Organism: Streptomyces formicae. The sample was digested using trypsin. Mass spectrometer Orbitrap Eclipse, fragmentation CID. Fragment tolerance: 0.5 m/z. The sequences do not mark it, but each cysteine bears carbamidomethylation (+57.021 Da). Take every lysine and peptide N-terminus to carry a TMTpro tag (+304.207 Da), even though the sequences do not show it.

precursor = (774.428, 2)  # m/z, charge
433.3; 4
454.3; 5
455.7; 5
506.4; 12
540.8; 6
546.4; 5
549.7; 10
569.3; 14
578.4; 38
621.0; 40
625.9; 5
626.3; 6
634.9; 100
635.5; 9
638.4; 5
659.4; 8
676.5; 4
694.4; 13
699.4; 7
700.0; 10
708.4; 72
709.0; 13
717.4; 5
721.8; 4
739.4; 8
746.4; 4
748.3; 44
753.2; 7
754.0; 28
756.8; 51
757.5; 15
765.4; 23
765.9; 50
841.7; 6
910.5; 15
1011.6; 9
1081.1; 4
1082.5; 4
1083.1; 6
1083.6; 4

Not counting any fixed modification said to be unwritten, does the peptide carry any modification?
No reportable modification.

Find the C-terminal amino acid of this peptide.
N (asparagine).

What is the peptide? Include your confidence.
QLLNHTSGIFN (0.99)

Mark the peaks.
634.9,b_9(2+)
708.4,b_10(2+)
578.4,b_8(2+)
765.4,parent-H2O(2+)
910.5,b_5
506.4,b_6(2+)
1011.6,b_6
659.4,b_3
638.4,y_6
546.4,b_2
433.3,b_1

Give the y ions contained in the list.
y6.